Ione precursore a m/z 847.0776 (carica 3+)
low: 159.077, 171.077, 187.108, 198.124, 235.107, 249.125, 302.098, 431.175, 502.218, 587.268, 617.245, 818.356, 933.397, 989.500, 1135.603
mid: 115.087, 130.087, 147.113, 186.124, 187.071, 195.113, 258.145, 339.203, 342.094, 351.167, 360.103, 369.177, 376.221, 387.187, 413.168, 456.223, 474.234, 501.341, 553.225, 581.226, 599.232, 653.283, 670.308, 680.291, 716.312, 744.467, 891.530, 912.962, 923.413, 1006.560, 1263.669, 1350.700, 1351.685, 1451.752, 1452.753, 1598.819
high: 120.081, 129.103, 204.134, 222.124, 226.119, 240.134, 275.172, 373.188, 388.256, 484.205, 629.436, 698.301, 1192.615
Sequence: EKEDDVPQFTSAGEN[Deamidated]FDKLLAGK (99%)
PTMs: deamidation on N15
Theoretical neutral mass: 2538.2126 Da
Mass error: -0.6 ppm
Intensity explained: 80%
Bonds covered: 20 of 22
From protein: Cytosol aminopeptidase (LAP3, P28838)
Residues: 44-66
Species: Homo sapiens
Order not fixed by the main ion series: E1-K2, P7-Q8
Assigned peaks: 147.113 -> y1; 204.134 -> y2; 275.172 -> y3; 388.256 -> y4; 501.341 -> y5; 629.436 -> y6; 744.467 -> y7; 891.530 -> y8; 1006.560 -> y9; 1135.603 -> y10; 1192.615 -> y11; 1263.669 -> y12; 1350.700 -> y13; 1451.752 -> y14; 1598.819 -> y15; 258.145 -> b2; 387.187 -> b3; 502.218 -> b4; 617.245 -> b5; 716.312 -> b6; 129.103 -> y1-H2O; 130.087 -> y1-NH3; 186.124 -> y2-H2O; 187.108 -> y2-NH3; 240.134 -> b2-H2O; 369.177 -> b3-H2O; 484.205 -> b4-H2O; 599.232 -> b5-H2O; 698.301 -> b6-H2O; 923.413 -> b8-H2O; 159.077 -> internal SA; 187.071 -> internal GE; 198.124 -> internal PQ-CO; 226.119 -> internal PQ; 249.125 -> internal FT; 302.098 -> internal GEN[Deamidated]; 342.094 -> internal EDD-H2O; 360.103 -> internal EDD; 373.188 -> internal PQF; 474.234 -> internal PQFT; 120.081 -> immonium F; 1452.753 -> y14 isotope

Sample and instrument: The biological source of the sample is Homo sapiens. Protein cleavage by trypsin. Acquired with HCD fragmentation.